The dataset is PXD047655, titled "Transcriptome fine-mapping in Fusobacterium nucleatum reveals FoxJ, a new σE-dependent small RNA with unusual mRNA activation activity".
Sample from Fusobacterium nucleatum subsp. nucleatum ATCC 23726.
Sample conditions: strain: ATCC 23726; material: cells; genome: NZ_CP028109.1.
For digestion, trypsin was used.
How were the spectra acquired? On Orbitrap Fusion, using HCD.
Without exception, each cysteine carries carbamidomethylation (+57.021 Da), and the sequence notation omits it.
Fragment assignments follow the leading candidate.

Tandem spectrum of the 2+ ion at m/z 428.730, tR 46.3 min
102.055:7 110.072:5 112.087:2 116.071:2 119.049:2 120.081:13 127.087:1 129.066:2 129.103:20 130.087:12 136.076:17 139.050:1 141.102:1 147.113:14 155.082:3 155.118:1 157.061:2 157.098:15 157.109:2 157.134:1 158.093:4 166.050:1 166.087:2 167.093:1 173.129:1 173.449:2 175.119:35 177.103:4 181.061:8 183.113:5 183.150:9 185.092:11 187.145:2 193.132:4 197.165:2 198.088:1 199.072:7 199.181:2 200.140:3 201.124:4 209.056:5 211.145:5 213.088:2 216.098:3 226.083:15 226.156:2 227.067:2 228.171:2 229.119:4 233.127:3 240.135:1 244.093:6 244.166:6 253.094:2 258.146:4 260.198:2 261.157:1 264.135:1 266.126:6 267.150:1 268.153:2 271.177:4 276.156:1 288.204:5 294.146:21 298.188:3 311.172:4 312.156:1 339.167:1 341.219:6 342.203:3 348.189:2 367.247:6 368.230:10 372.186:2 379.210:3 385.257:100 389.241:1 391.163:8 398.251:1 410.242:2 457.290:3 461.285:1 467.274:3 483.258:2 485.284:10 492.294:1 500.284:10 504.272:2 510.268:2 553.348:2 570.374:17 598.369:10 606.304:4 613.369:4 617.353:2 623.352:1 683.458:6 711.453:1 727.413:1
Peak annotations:
- y1 +R, 175.119
- y2 +I, 288.204
- y3 +P, 385.257
- y4 +D, 500.284
- y5 +I, 613.369
- y6 +N, 727.413
- b2 +EN, 244.093
- y1-H2O, 157.109
- y1-NH3, 158.093
- y2-NH3, 271.177
- y3-H2O, 367.247
- y3-NH3, 368.230
- y4-NH3, 483.258
- b2-H2O, 226.083
- b2-NH3, 227.067
- b3-H2O, 339.167
- a1, 102.055
- a2, 216.098
- R-NH3 immonium, 112.087
Sequence: ENIDPIR
P(correct): 99%
Modified residues: none; Share of listed intensity explained: 38%; Bonds covered: 6 of 6; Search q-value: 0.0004; Taxon: Fusobacterium nucleatum; Observed mass: 855.445 Da